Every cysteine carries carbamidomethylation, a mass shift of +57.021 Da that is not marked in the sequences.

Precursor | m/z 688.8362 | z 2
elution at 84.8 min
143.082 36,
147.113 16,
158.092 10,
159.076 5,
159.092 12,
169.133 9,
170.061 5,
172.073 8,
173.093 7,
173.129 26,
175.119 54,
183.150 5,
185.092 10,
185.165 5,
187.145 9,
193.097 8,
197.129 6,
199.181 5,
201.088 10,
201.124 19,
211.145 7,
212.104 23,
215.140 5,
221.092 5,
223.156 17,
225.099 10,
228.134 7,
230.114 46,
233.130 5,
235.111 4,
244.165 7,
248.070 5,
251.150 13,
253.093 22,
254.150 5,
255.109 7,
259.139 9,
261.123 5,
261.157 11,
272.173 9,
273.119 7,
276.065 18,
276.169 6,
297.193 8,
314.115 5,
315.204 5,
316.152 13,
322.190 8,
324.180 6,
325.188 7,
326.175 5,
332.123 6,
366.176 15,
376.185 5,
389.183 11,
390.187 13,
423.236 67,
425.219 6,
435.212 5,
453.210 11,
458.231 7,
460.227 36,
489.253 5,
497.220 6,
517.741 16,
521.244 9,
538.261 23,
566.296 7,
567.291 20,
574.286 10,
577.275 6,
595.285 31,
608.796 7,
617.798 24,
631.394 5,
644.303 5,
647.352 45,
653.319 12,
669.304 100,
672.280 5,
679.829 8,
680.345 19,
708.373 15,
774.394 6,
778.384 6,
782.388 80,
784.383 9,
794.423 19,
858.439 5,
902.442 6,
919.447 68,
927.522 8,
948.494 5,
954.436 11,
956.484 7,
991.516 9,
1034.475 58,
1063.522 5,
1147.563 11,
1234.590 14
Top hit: AASLDHIMDFTR
Estimated confidence: 0.99
Lower-ranked matches: none
Mods: none
Elemental formula: C59H93N17O19S
Explained intensity: 66%
Bonds covered: 11 of 11
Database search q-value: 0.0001
Annotation: b2 143.082; y1-NH3 158.092; int AS 159.076; int SL-CO 173.129; y1 175.119; int SL 201.124; b3-H2O 212.104; int HI-CO 223.156; int DH-CO 225.099; b3 230.114; int HI 251.150; int DH 253.093; y2-NH3 259.139; y2 276.169; int SLD 316.152; b4-H2O 325.188; int LDH 366.176; y3 423.236; int SLDH 453.210; y7++ 460.227; int DHIM 497.220; y8++ 517.741; y4 538.261; a6 567.291; y9++ 574.286; b6-H2O 577.275; b6 595.285; y10-H2O++ 608.796; y10++ 617.798; y11++ 653.319; y5 669.304; parent-H2O++ 679.829; b7 708.373; y6 782.388; y7 919.447; b9 954.436; y8 1034.475; y9 1147.563; y10 1234.590

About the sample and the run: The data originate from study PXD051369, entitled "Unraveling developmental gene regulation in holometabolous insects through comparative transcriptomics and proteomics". The origin of the sample is Bombyx mori. Recorded for this sample: material: whole animal; time: egg, freshly laid (white); stage: egg. The proteins had been digested by trypsin. Mass spectrometer: Orbitrap Exploris 480. Fragmentation method: HCD.